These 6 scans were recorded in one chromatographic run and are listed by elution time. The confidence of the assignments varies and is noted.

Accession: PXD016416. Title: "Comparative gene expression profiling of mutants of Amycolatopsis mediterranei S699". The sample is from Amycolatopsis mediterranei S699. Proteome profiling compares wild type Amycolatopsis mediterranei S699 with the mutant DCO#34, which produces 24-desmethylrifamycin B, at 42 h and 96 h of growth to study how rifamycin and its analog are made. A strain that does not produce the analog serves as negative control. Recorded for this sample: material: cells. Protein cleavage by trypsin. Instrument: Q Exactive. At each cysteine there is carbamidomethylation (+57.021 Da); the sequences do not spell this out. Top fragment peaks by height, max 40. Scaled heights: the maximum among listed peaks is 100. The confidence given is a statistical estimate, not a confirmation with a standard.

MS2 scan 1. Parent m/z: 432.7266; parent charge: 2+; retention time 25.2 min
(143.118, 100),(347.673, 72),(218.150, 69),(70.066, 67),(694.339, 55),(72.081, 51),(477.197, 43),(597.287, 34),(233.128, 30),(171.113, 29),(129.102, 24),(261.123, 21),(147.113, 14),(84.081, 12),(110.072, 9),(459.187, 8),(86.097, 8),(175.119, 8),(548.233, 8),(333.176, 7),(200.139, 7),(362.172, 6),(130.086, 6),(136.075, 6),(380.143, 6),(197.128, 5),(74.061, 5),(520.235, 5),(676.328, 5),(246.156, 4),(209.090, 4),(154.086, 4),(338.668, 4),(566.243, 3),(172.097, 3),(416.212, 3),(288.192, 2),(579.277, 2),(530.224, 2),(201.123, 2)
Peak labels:
147.113 y1
218.150 y2
333.176 y3
597.287 y5
694.339 y6
347.673 y6 2+
171.113 b2
129.102 y1-H2O
130.086 y1-NH3
200.139 y2-H2O
201.123 y2-NH3
416.212 y4-H2O
579.277 y5-H2O
676.328 y6-H2O
338.668 y6-H2O 2+
143.118 a2
197.128 int. VP
233.128 int. PY-CO
261.123 int. PY
362.172 int. PYT
380.143 int. YTD
477.197 int. PYTD
548.233 int. PYTDA
70.066 imm(P)
72.081 imm(V)
74.061 imm(T)
84.081 imm(K-NH3)
136.075 imm(Y)
Best candidate: AVPYTDAK
Match confidence: 0.90
Share of listed intensity explained: 92% | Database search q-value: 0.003 | Neutral mass: 863.439 Da

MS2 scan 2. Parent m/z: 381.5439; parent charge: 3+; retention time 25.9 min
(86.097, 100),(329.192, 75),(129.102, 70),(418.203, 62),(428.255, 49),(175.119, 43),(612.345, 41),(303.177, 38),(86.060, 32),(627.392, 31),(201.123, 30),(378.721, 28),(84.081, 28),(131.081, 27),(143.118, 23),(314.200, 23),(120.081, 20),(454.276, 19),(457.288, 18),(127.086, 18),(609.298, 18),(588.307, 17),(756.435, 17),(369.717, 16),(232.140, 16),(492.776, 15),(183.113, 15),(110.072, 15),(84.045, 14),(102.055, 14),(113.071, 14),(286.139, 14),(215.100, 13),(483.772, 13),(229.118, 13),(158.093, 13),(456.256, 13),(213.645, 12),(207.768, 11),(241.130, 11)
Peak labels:
175.119 y1
232.140 y2
418.203 y4
588.307 y6
229.118 b2
286.139 b3
158.093 y1-NH3
102.055 a1
201.123 a2
84.045 imm(E-H2O)
86.097 imm(L/I)
Best candidate: EVGVLGVAADGR
Match confidence: 0.65
Runners-up: something unlisted 0.35
Neutral mass: 1141.610 Da

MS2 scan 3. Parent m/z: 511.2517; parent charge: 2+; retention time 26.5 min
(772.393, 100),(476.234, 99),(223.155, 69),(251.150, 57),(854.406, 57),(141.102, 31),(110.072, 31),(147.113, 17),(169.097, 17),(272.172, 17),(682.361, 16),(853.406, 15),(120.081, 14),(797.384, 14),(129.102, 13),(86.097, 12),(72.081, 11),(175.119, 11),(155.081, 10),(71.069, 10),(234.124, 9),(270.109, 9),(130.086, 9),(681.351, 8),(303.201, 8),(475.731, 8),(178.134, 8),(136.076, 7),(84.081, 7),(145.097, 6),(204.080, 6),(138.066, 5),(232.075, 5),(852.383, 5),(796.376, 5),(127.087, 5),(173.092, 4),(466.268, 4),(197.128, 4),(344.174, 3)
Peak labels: no assignments
Best candidate: no confident match
Neutral mass: 1020.489 Da

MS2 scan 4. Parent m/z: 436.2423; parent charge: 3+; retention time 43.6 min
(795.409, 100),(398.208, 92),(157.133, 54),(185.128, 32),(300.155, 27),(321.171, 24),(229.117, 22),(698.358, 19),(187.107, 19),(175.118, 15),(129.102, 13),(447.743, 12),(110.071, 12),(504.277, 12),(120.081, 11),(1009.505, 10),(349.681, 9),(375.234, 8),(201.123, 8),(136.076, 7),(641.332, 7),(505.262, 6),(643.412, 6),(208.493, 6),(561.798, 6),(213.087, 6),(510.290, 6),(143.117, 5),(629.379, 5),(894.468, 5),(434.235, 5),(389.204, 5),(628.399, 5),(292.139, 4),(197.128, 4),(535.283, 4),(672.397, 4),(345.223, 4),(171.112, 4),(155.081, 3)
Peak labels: no assignments
Best candidate: none found
Neutral mass: 1305.705 Da

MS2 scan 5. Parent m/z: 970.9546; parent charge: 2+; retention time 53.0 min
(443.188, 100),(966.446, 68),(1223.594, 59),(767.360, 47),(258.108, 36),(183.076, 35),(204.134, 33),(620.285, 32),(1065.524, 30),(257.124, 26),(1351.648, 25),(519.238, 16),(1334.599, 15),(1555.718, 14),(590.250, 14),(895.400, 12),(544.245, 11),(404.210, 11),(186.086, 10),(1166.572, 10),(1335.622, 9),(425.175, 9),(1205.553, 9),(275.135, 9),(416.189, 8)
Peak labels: no assignments
Best candidate: no confident match
Neutral mass: 1939.895 Da

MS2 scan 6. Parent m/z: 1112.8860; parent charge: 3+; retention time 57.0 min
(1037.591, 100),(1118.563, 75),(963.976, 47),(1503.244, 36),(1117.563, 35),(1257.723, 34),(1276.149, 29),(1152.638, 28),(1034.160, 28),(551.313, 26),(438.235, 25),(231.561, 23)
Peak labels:
438.235 y4
551.313 y5
1037.591 y9
1152.638 y10
1117.563 y19 2+
Best candidate: GYISGYFVTDPERQEAELEDPYILLFGSK
Match confidence: 0.60
Runners-up: something unlisted 0.40
Neutral mass: 3335.636 Da